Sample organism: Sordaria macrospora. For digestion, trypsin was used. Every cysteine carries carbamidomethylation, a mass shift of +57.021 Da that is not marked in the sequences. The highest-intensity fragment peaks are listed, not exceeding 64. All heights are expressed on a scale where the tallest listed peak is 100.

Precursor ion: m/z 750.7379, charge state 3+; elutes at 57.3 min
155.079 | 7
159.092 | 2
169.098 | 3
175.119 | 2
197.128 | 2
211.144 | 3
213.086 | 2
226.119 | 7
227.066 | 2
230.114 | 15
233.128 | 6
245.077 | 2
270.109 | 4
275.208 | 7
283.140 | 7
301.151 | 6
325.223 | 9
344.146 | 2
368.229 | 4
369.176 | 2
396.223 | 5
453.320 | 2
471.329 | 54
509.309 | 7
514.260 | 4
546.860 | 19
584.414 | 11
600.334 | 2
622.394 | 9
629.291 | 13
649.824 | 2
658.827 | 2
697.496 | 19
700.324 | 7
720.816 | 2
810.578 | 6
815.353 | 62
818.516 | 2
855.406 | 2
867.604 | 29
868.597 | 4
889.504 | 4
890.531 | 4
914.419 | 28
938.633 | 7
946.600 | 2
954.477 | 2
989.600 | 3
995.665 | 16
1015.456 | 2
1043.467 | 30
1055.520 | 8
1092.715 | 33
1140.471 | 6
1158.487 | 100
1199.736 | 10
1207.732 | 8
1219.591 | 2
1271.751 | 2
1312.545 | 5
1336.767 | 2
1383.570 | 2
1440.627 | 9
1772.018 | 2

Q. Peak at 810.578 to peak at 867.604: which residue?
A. Gap 57.026: glycine (G), residue mass 57.021.

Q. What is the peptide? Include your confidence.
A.
  DREIDADVEDPGAGILIPVKK (confident)

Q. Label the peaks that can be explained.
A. 197.128 = internal-PV, 211.144 = internal-IP, 213.086 = internal-DP, 226.119 = internal-PGA, 227.066 = internal-ED-H2O, 245.077 = internal-ED, 270.109 = internal-DPG, 275.208 = y2+, 283.140 = internal-PGAG, 325.223 = internal-PVK, 344.146 = internal-DVE, 396.223 = internal-PGAGI, 453.320 = y4-H2O+, 471.329 = y4+, 509.309 = internal-PGAGIL, 514.260 = b4+, 546.860 = y11++, 584.414 = y5+, 629.291 = b5+, 697.496 = y6+, 700.324 = b6+, 720.816 = b14++, 810.578 = y7+, 815.353 = b7+, 867.604 = y8+, 914.419 = b8+, 938.633 = y9+, 995.665 = y10+, 1043.467 = b9+, 1092.715 = y11+, 1140.471 = b10-H2O+, 1158.487 = b10+, 1207.732 = y12+, 1312.545 = b12+, 1336.767 = y13+, 1440.627 = b14+

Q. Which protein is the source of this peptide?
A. DNA damage-binding protein 1 (SMACR_04731, A0A8S8ZEN6), residues 217 to 237.

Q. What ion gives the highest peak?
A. The peak at m/z 1158.487 is b10+: the first 10 residues (DREIDADVED), charge 1+.

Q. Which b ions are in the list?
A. b4, b5, b6, b7, b8, b9, b10, b12 and b14.